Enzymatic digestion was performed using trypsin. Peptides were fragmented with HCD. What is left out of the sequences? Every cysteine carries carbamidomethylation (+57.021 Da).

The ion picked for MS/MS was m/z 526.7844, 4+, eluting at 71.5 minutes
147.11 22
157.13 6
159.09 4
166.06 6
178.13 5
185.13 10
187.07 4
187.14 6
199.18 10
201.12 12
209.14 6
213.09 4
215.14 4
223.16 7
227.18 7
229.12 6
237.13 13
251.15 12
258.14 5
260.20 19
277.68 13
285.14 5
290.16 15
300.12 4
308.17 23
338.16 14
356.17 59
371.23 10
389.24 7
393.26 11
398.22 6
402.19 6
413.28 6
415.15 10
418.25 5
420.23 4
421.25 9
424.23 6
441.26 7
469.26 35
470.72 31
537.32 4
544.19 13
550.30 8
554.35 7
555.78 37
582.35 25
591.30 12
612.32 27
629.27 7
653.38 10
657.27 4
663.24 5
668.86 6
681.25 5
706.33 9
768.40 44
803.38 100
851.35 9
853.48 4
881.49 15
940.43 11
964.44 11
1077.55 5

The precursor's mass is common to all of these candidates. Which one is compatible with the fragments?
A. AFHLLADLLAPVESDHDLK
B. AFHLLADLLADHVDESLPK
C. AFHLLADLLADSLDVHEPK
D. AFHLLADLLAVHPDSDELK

Answer: D
Ion types: b and y; matched: 11 for A, 10 for B, 10 for C and 18 for D.

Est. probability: 0.99
Fragment assignments: 147.11 y1 +K | 260.20 y2 +L | 389.24 y3 +E | 591.30 y5 +SD | 706.33 y6 +D | 803.38 y7 +P | 402.19 y7^2+ | 940.43 y8 +H | 470.72 y8^2+ | 555.78 y10^2+ +AV | 612.32 y11^2+ +L | 668.86 y12^2+ +L | 356.17 b3 +AFH | 469.26 b4 +L | 582.35 b5 +L | 653.38 b6 +A | 768.40 b7 +D | 881.49 b8 +L | 371.23 y3-18 | 338.16 b3-18 | 441.26 a4 | 554.35 a5 | 157.13 internal LA-28 | 185.13 internal LA | 187.07 internal AD | 199.18 internal LL-28 | 201.12 internal DL-28 | 209.14 internal VH-28 | 213.09 internal PD | 223.16 internal HL-28 | 227.18 internal LL | 229.12 internal DL | 237.13 internal VH | 251.15 internal HL | 285.14 internal FH | 300.12 internal PDS | 308.17 internal AVH | 398.22 internal FHL | 415.15 internal PDSD | 421.25 internal LAVH | 544.19 internal PDSDE | 657.27 internal PDSDEL